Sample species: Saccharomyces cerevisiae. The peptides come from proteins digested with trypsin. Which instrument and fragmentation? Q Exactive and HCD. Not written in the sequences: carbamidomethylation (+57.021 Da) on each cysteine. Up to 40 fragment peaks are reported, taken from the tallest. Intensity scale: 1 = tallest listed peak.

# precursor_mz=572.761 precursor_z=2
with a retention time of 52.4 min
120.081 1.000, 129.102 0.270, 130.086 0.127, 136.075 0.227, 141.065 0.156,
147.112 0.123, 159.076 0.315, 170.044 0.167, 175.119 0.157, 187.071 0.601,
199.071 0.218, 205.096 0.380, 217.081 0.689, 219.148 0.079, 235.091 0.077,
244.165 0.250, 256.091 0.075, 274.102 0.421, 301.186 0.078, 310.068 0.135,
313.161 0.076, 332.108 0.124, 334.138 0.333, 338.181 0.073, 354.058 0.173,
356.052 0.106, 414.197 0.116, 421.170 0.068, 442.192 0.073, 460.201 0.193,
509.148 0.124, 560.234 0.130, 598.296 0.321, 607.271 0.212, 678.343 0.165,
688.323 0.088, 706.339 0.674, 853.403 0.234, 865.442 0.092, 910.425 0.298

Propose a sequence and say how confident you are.
KSEDFVFGES (very high)

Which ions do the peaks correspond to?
[(120.081, "imm F"), (159.076, "internal GE-28"), (187.071, "internal GE"), (205.096, "internal FG"), (217.081, "y2-18"), (235.091, "y2"), (274.102, "y3-18"), (332.108, "internal SED"), (334.138, "internal FGE"), (421.170, "y4-18"), (442.192, "b4-18"), (460.201, "b4"), (607.271, "b5"), (678.343, "a6"), (688.323, "b6-18"), (706.339, "b6"), (853.403, "b7"), (910.425, "b8")]

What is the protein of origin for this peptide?
Dolichyl-diphosphooligosaccharide--protein glycosyltransferase subunit WBP1 (WBP1, P33767), residues 168 to 177.